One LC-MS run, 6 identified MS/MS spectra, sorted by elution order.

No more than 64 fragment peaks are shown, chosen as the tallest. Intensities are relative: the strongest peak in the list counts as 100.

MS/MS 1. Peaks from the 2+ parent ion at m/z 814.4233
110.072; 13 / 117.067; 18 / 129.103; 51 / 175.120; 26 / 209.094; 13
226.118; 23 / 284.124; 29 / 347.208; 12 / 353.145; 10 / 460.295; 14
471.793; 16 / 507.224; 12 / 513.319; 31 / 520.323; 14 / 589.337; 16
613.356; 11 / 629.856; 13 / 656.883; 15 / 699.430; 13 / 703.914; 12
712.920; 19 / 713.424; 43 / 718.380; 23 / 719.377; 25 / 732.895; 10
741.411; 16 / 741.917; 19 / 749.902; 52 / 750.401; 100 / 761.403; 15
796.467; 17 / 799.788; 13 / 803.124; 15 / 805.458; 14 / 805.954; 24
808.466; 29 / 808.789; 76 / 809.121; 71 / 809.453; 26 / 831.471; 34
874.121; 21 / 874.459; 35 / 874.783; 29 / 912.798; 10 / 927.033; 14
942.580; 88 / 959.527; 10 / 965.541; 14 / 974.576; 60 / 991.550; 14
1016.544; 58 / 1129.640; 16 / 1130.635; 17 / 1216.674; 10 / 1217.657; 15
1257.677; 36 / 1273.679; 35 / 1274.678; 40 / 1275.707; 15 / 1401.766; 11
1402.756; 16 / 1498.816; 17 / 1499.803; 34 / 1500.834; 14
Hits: {"EPGSPGEPLYLDVVR": 0.90}
PTMs: none
Mass error: +4.1 ppm
Order not shown by the fragments: P5-E7, P8-V14
Ion assignments:
110.072; 13 = ? / 117.067; 18 = ? / 129.103; 51 = ? / 175.120; 26 = y1 / 209.094; 13 = b2-H2O
226.118; 23 = ? / 284.124; 29 = b3 / 347.208; 12 = ? / 353.145; 10 = b4-H2O / 460.295; 14 = ?
471.793; 16 = ? / 507.224; 12 = b6-H2O / 513.319; 31 = ? / 520.323; 14 = ? / 589.337; 16 = ?
613.356; 11 = ? / 629.856; 13 = ? / 656.883; 15 = ? / 699.430; 13 = ? / 703.914; 12 = ?
712.920; 19 = ? / 713.424; 43 = ? / 718.380; 23 = ? / 719.377; 25 = ? / 732.895; 10 = ?
741.411; 16 = ? / 741.917; 19 = ? / 749.902; 52 = y14^2 / 750.401; 100 = ? / 761.403; 15 = ?
796.467; 17 = ? / 799.788; 13 = ? / 803.124; 15 = ? / 805.458; 14 = ? / 805.954; 24 = ?
808.466; 29 = ? / 808.789; 76 = ? / 809.121; 71 = ? / 809.453; 26 = ? / 831.471; 34 = ?
874.121; 21 = ? / 874.459; 35 = ? / 874.783; 29 = ? / 912.798; 10 = ? / 927.033; 14 = ?
942.580; 88 = ? / 959.527; 10 = ? / 965.541; 14 = ? / 974.576; 60 = y8 / 991.550; 14 = ?
1016.544; 58 = ? / 1129.640; 16 = ? / 1130.635; 17 = ? / 1216.674; 10 = ? / 1217.657; 15 = ?
1257.677; 36 = y11 / 1273.679; 35 = ? / 1274.678; 40 = ? / 1275.707; 15 = ? / 1401.766; 11 = y13
1402.756; 16 = ? / 1498.816; 17 = y14 / 1499.803; 34 = ? / 1500.834; 14 = ?
Looks chimeric with: KRLDSLTKPQGSLGQLEEIATR (3+, m/z 814.13): y3 = 347.208 | b4 = 513.319 | y5 = 589.337 | y6 = 718.380 | b8 = 942.580 | y8 = 959.527 | y9 = 1016.544 | y12 = 1273.679

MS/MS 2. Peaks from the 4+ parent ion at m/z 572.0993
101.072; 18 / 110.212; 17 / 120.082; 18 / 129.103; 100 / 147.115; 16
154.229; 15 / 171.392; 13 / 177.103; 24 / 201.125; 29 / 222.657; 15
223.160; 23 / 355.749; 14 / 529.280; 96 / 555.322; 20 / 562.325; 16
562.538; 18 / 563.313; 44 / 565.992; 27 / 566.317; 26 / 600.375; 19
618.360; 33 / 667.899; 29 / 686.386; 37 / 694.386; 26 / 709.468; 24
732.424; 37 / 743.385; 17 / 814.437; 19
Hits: {"LKVSPAILEVLAEGKHPLGSVK": 0.90}
PTMs: none
Mass error: +7.1 ppm
Order not shown by the fragments: L1-I7, L11-H16, P17-V21
Ion assignments:
101.072; 18 = ? / 110.212; 17 = ? / 120.082; 18 = ? / 129.103; 100 = y1-H2O / 147.115; 16 = y1
154.229; 15 = ? / 171.392; 13 = ? / 177.103; 24 = ? / 201.125; 29 = ? / 222.657; 15 = ?
223.160; 23 = ? / 355.749; 14 = ? / 529.280; 96 = ? / 555.322; 20 = ? / 562.325; 16 = ?
562.538; 18 = ? / 563.313; 44 = ? / 565.992; 27 = ? / 566.317; 26 = ? / 600.375; 19 = y6
618.360; 33 = y12^2 / 667.899; 29 = y13^2 / 686.386; 37 = ? / 694.386; 26 = ? / 709.468; 24 = b7
732.424; 37 = y14^2 / 743.385; 17 = ? / 814.437; 19 = ?

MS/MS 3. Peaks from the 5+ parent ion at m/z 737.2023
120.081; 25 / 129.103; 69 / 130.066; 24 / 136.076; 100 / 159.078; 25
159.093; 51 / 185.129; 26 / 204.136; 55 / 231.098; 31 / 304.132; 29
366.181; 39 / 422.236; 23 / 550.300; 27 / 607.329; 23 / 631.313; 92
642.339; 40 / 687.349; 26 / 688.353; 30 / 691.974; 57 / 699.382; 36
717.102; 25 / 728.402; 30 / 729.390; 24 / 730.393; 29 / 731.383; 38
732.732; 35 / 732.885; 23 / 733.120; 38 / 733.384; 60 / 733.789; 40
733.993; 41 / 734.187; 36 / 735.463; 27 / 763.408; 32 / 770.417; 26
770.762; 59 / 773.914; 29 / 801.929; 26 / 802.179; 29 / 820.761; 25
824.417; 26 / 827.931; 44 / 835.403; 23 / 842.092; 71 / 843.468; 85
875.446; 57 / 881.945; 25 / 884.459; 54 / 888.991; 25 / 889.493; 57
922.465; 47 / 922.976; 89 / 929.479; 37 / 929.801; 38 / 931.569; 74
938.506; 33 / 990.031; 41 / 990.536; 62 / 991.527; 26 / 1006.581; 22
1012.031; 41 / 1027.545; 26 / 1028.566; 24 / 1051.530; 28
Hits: {"LDHLAYGKFDNVITAQKLEELAGQGEIVRPGDGK": 0.90}
PTMs: none
Mass error: +16.0 ppm
Order not shown by the fragments: L1-H3, L4-A5, G7-V12, T14-K17, E20-L21, A22-Q24, G25-I27, V28-D32, G33-K34
Ion assignments:
120.081; 25 = imm. F / 129.103; 69 = y1-H2O / 130.066; 24 = ? / 136.076; 100 = imm. Y / 159.078; 25 = ?
159.093; 51 = ? / 185.129; 26 = ? / 204.136; 55 = y2 / 231.098; 31 = ? / 304.132; 29 = ?
366.181; 39 = b3 / 422.236; 23 = ? / 550.300; 27 = b5 / 607.329; 23 = ? / 631.313; 92 = ?
642.339; 40 = y13^2 / 687.349; 26 = b12^2 / 688.353; 30 = ? / 691.974; 57 = ? / 699.382; 36 = ?
717.102; 25 = ? / 728.402; 30 = y7 / 729.390; 24 = ? / 730.393; 29 = ? / 731.383; 38 = ?
732.732; 35 = y21^3 / 732.885; 23 = ? / 733.120; 38 = ? / 733.384; 60 = ? / 733.789; 40 = precursor-NH3^5
733.993; 41 = precursor-NH3^5+i / 734.187; 36 = ? / 735.463; 27 = ? / 763.408; 32 = y15^2 / 770.417; 26 = y22^3
770.762; 59 = ? / 773.914; 29 = ? / 801.929; 26 = ? / 802.179; 29 = ? / 820.761; 25 = ?
824.417; 26 = ? / 827.931; 44 = y16^2 / 835.403; 23 = ? / 842.092; 71 = ? / 843.468; 85 = ?
875.446; 57 = y17-H2O^2 / 881.945; 25 = ? / 884.459; 54 = y17^2 / 888.991; 25 = ? / 889.493; 57 = ?
922.465; 47 = ? / 922.976; 89 = ? / 929.479; 37 = ? / 929.801; 38 = ? / 931.569; 74 = ?
938.506; 33 = ? / 990.031; 41 = ? / 990.536; 62 = y28^3 / 991.527; 26 = ? / 1006.581; 22 = ?
1012.031; 41 = ? / 1027.545; 26 = y10 / 1028.566; 24 = ? / 1051.530; 28 = ?

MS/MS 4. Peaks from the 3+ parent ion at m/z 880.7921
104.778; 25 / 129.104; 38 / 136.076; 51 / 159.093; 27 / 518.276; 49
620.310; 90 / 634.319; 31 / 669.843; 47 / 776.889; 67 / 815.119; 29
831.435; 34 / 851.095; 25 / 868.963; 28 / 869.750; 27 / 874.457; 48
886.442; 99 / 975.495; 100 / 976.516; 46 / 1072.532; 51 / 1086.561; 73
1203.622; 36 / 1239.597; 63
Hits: {"APLTIGHEFSGEVVDIGSDVVGWQK": 0.90}
PTMs: none
Mass error: +11.9 ppm
Order not shown by the fragments: A1-E12, G17-S18, D19-V21, G22-K25
Ion assignments:
104.778; 25 = ? / 129.104; 38 = y1-H2O / 136.076; 51 = ? / 159.093; 27 = imm. W / 518.276; 49 = y4
620.310; 90 = b12^2 / 634.319; 31 = ? / 669.843; 47 = b13^2 / 776.889; 67 = b15^2 / 815.119; 29 = ?
831.435; 34 = y7 / 851.095; 25 = ? / 868.963; 28 = ? / 869.750; 27 = ? / 874.457; 48 = ?
886.442; 99 = ? / 975.495; 100 = y9 / 976.516; 46 = ? / 1072.532; 51 = ? / 1086.561; 73 = ?
1203.622; 36 = y11 / 1239.597; 63 = b12

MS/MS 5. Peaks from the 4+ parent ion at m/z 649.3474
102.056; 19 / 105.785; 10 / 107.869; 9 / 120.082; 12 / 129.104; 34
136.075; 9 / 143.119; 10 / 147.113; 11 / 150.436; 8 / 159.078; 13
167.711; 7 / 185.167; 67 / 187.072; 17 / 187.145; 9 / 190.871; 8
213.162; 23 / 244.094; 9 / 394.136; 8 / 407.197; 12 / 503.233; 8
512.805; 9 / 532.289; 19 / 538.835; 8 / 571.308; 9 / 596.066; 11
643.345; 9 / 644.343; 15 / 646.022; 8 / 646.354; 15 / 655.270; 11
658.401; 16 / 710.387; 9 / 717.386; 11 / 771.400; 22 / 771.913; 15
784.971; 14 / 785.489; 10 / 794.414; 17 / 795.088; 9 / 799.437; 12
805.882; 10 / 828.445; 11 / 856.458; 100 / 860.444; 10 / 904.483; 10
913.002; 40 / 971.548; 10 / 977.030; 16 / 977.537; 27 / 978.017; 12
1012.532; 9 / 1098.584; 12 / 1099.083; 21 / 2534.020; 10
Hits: {"LVGEGGEQLGIMQVRDALHLAMEK": 0.90}
PTMs: none
Mass error: +9.6 ppm
Order not shown by the fragments: L1-V2, G3-E4, G5-E7, G10-I11, M12-A21, M22-E23
Ion assignments:
102.056; 19 = imm. E / 105.785; 10 = ? / 107.869; 9 = ? / 120.082; 12 = ? / 129.104; 34 = y1-H2O
136.075; 9 = ? / 143.119; 10 = ? / 147.113; 11 = y1 / 150.436; 8 = ? / 159.078; 13 = ?
167.711; 7 = ? / 185.167; 67 = a2 / 187.072; 17 = ? / 187.145; 9 = ? / 190.871; 8 = ?
213.162; 23 = b2 / 244.094; 9 = int GEG / 394.136; 8 = ? / 407.197; 12 = y3 / 503.233; 8 = ?
512.805; 9 = ? / 532.289; 19 = ? / 538.835; 8 = ? / 571.308; 9 = y15^3 / 596.066; 11 = ?
643.345; 9 = ? / 644.343; 15 = ? / 646.022; 8 = ? / 646.354; 15 = ? / 655.270; 11 = ?
658.401; 16 = ? / 710.387; 9 = ? / 717.386; 11 = ? / 771.400; 22 = y13^2 / 771.913; 15 = ?
784.971; 14 = ? / 785.489; 10 = ? / 794.414; 17 = ? / 795.088; 9 = ? / 799.437; 12 = ?
805.882; 10 = ? / 828.445; 11 = ? / 856.458; 100 = y15^2 / 860.444; 10 = ? / 904.483; 10 = y16-NH3^2
913.002; 40 = y16^2 / 971.548; 10 = ? / 977.030; 16 = y17^2 / 977.537; 27 = y17^2+i / 978.017; 12 = ?
1012.532; 9 = ? / 1098.584; 12 = y20^2 / 1099.083; 21 = y20^2+i / 2534.020; 10 = ?

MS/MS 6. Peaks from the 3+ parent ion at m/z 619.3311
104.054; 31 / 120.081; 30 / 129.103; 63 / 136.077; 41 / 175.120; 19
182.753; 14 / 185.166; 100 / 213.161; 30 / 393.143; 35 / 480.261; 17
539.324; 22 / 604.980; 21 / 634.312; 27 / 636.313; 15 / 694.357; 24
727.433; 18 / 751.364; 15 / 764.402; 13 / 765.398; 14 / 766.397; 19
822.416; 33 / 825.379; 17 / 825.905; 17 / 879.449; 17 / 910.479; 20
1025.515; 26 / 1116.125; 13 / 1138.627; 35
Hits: {"VLNDYLLDELEKYTK": 0.90}
PTMs: none
Mass error: +5.4 ppm
Order not shown by the fragments: V1-L2, D4-L6, E9-E11, K12-K15
Ion assignments:
104.054; 31 = ? / 120.081; 30 = ? / 129.103; 63 = y1-H2O / 136.077; 41 = imm. Y / 175.120; 19 = ?
182.753; 14 = ? / 185.166; 100 = a2 / 213.161; 30 = b2 / 393.143; 35 = int NDY / 480.261; 17 = ?
539.324; 22 = y4 / 604.980; 21 = ? / 634.312; 27 = ? / 636.313; 15 = ? / 694.357; 24 = ?
727.433; 18 = ? / 751.364; 15 = ? / 764.402; 13 = ? / 765.398; 14 = y12^2 / 766.397; 19 = ?
822.416; 33 = y13^2 / 825.379; 17 = ? / 825.905; 17 = ? / 879.449; 17 = ? / 910.479; 20 = y7
1025.515; 26 = y8 / 1116.125; 13 = ? / 1138.627; 35 = y9

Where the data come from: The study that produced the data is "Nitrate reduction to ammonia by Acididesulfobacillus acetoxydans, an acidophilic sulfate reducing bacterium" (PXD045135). The sample was obtained from Acididesulfobacillus acetoxydans. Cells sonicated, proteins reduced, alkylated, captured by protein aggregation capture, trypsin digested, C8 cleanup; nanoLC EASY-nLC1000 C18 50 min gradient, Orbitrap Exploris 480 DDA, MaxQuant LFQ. Sample details: strain: DSM 29876; material: cells; medium: anoxic basal medium with glycerol and yeast extract; time: mid-exponential phase; treatment: sulfate as electron acceptor (20 mM sulfate). Protease for the digest: trypsin. Instrument = Orbitrap Exploris 480; fragmentation = HCD.